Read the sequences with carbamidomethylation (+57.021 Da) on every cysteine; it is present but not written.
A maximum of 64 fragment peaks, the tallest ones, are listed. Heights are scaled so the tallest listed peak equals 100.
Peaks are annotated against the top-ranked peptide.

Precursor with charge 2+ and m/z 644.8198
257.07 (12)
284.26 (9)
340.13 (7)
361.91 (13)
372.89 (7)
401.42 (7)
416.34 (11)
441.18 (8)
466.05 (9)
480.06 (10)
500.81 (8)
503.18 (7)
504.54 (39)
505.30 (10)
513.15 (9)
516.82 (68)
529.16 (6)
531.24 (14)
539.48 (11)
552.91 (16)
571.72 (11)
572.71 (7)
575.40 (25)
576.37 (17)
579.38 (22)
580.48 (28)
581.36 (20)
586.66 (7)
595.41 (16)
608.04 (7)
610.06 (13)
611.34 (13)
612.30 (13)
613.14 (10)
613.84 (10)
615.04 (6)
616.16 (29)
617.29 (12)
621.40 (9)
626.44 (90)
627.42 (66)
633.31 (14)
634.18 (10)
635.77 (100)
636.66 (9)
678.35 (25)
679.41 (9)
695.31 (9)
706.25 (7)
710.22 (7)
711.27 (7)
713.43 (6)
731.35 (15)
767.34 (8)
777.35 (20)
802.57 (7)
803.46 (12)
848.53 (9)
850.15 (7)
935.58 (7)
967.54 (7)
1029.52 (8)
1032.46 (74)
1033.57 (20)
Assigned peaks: {"579.38": "y4", "678.35": "y5", "777.35": "y6", "848.53": "y7", "935.58": "y8", "1032.46": "y9", "516.82": "y9 2+", "257.07": "b3", "441.18": "b5", "611.34": "b7", "967.54": "b10", "635.77": "precursor-H2O 2+", "679.41": "y5 iso1", "1033.57": "y9 iso1"}
Suggested sequence: GAQPSAVVQEM(+15.99)R [confident, 99%]
Formula: C52H89N17O19S | Mass error: +0.7 ppm | Matched intensity: 36% | Cleavages seen: 7 of 11 | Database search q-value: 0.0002

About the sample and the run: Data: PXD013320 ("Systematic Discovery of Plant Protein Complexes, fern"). Sampled organism(s): Ceratopteris richardii. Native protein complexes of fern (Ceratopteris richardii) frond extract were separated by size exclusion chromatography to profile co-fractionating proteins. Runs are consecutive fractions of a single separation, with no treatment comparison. Recorded for this sample: run type: fraction series; material: frond extract; extract: native extract, size exclusion chromatography. Proteins were proteolysed with trypsin. The peptides were measured on Orbitrap Fusion. Low-resolution MS/MS; allow 0.5 m/z on fragment masses.